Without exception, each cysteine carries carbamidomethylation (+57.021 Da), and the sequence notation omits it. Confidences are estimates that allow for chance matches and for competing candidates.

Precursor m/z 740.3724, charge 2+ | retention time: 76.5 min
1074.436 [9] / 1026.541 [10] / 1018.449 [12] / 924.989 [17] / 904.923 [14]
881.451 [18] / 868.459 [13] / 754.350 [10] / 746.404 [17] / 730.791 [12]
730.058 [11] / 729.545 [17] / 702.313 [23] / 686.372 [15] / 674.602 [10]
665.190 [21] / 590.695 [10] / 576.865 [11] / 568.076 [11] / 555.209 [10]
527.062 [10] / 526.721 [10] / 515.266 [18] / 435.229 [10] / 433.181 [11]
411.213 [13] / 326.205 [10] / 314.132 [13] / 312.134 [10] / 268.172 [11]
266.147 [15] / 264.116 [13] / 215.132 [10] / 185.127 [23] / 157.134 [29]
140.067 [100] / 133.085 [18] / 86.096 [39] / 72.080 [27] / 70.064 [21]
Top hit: ALLADDAVFEPYR - 0.90
Modifications: none; Precursor error: -7.0 ppm; Intensity explained: 25%; Bond coverage: 3 of 12; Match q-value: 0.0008; Source protein: Electron transfer flavoprotein alpha subunit (fixB, I3R5W2); Observed mass: 1478.730 Da; Order not fixed by the main ion series: A1-L2, L3-D6, A7-E10, P11-R13
Fragment matches:
- y3+ +PYR, 435.23
- y7+, 881.45
- b2+ +AL, 185.13
- a2+, 157.13
- imm(P), 70.06
- imm(V), 72.08
- imm(L/I), 86.10

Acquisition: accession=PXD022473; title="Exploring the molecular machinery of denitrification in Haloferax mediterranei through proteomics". The biological material was derived from Haloferax mediterranei ATCC 33500. Conditions of this sample: strain: R-4 (ATCC 33500); material: membrane fraction (detergent micelles); genotype: wild type; treatment: anaerobic with 50 mM nitrate (denitrifying); time: 6 days anaerobic incubation; medium: 20% salt water with 0.5% yeast extract; extract: Triton X-100 solubilised membrane proteins; method: reversed-phase peptide LC, positive ESI QTOF, Auto MS/MS. Proteins were subjected to digestion with trypsin. Fragmented using CID.